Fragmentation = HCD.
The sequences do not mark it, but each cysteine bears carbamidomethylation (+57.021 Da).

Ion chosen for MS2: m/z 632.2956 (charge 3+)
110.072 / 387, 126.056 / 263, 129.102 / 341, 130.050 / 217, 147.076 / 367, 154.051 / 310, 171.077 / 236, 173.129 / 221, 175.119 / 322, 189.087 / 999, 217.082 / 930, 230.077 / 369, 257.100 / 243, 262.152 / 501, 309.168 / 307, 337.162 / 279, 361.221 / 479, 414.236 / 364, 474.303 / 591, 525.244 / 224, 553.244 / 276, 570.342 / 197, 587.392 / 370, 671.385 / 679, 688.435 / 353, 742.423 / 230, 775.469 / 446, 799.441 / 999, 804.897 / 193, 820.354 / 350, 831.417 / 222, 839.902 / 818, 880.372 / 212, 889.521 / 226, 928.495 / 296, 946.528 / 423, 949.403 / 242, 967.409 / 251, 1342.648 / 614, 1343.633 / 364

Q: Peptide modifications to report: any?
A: Nope.

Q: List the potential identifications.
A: SEAGAHPEGMEGATRPGLQ [99%]

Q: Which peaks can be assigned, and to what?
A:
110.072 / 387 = imm(H), 126.056 / 263 = ?, 129.102 / 341 = ?, 130.050 / 217 = y1-NH3, 147.076 / 367 = y1, 154.051 / 310 = ?, 171.077 / 236 = ?, 173.129 / 221 = ?, 175.119 / 322 = ?, 189.087 / 999 = a2, 217.082 / 930 = b2, 230.077 / 369 = ?, 257.100 / 243 = ?, 262.152 / 501 = ?, 309.168 / 307 = ?, 337.162 / 279 = AGAH internal, 361.221 / 479 = ?, 414.236 / 364 = y4, 474.303 / 591 = ?, 525.244 / 224 = a6, 553.244 / 276 = b6, 570.342 / 197 = y5, 587.392 / 370 = ?, 671.385 / 679 = y6, 688.435 / 353 = ?, 742.423 / 230 = y7, 775.469 / 446 = ?, 799.441 / 999 = y8, 804.897 / 193 = ?, 820.354 / 350 = ?, 831.417 / 222 = ?, 839.902 / 818 = y17^2, 880.372 / 212 = ?, 889.521 / 226 = ?, 928.495 / 296 = y9, 946.528 / 423 = ?, 949.403 / 242 = ?, 967.409 / 251 = b10, 1342.648 / 614 = y13, 1343.633 / 364 = ?

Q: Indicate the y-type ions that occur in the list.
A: y1, y4, y5, y6, y7, y8, y9, y13 and y17.

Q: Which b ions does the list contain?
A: b2, b6 and b10.

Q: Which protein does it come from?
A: S-geranylgeranyl-glutathione receptor P2RY8 (P2RY8, Q86VZ1), residues 335 to 353.